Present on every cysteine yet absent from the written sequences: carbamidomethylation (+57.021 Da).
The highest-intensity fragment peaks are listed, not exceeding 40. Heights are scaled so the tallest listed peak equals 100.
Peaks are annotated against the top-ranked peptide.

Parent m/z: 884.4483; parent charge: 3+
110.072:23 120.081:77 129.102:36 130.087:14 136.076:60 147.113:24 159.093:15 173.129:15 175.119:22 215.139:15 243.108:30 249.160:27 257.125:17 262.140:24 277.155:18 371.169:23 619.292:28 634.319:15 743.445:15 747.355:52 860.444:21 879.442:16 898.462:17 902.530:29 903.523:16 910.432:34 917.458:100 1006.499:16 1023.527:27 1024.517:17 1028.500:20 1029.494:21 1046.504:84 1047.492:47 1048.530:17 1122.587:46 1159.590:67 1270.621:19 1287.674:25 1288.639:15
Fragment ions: y1 +K at 147.113, y2 +D at 262.140, y5 +DEI at 619.292, y6 +Q at 747.355, y7 +I at 860.444, y8 +G at 917.458, y9 +E at 1046.504, y10 +L at 1159.590, b2 +YL at 277.155, b5 +TQQ at 634.319, b7 +FE at 910.432, b8 +L at 1023.527, b9 +V at 1122.587, y1-H2O at 129.102, y1-NH3 at 130.087, y9-H2O at 1028.500, y11-NH3 at 1270.621, b8-NH3 at 1006.499, a2 at 249.160, int LT at 215.139, int NQ at 243.108, int QQ at 257.125, int NQQ at 371.169, Imm-F at 120.081, Imm-Y at 136.076
Candidates:
* YLTQQFELVNQQLEGIQDEIDK - 0.99
Modified residues: none | Molecular formula: C117H183N29O41 | Error: +3.9 ppm | Backbone bonds with an ion: 13 of 21 | Measured neutral mass: 2650.323 Da | Order not fixed by the main ion series: Y1-L2, T3-Q5, F6-E7, N10-Q12, D18-I20

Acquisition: The origin of the sample is Scophthalmus maximus. Sample conditions: material: liver lipid droplets; time: 48 hours post-injection; treatment: PBS injection (control). Proteins were subjected to digestion with trypsin. Spectra were acquired by HCD fragmentation; the instrument was Q Exactive HF.